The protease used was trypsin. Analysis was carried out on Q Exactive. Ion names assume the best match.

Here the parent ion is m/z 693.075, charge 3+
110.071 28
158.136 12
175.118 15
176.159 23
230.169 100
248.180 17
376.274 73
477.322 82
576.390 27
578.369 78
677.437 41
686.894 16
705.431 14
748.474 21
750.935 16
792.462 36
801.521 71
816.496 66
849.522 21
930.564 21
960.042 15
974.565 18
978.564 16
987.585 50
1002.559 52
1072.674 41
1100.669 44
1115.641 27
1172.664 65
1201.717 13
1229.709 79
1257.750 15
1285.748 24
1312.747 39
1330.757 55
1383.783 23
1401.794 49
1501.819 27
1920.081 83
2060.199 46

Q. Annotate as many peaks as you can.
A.
376.274: y1
477.322: y2
576.390: y3
705.431: y4
792.462: y5
816.496: b3
1002.559: b5
1115.641: b6
1172.664: b7
1285.748: b8
686.894: b9²⁺
1501.819: b10
974.565: a5
1257.750: a8
230.169: tag ion

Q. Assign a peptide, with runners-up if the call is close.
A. (+229.16)-NK(+229.16)DGELGLSEVTK(+229.16)
Confidence: 99%

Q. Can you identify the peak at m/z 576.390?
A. The peak at m/z 576.390 comes from y3, that is, the last 3 residues (VTK), charge 1+.